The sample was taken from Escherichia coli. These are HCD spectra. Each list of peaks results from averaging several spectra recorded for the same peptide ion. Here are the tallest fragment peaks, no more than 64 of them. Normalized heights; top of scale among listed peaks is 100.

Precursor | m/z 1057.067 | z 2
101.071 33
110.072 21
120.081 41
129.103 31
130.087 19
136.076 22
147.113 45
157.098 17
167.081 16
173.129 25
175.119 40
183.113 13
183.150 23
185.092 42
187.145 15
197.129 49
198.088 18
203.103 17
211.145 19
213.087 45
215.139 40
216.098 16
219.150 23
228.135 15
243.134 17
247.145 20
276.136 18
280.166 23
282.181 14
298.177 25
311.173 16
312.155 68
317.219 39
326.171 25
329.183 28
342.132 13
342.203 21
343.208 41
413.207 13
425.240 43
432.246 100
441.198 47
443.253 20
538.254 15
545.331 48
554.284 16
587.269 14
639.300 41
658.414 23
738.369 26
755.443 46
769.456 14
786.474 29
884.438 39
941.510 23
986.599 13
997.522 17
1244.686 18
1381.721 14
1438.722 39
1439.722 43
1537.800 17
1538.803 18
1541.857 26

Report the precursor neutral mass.
2112.119 Da, found by subtracting 1.00728 from the m/z and multiplying the difference by 2.

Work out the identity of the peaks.
147.113 -> y1 +K, 317.219 -> y3 +GL, 432.246 -> y4 +N[+0.9840], 545.331 -> y5 +I, 658.414 -> y6 +I, 786.474 -> y7 +Q, 986.599 -> y9 +TV, 1244.686 -> y11 +EE, 1541.857 -> y14 +PSI, 342.203 -> b3 +IDI, 443.253 -> b4 +T, 129.103 -> y1-H2O, 130.087 -> y1-NH3, 769.456 -> y7-NH3, 425.240 -> b4-H2O, 554.284 -> b5-H2O, 738.369 -> b7-H2O, 280.166 -> internal PSI-H2O, 298.177 -> internal PSI, 311.173 -> internal TVQ-H2O, 329.183 -> internal TVQ, 101.071 -> imm(Q)

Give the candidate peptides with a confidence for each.
#1 IDITEPSIEETVQIIN[+0.9840]GLK (firm)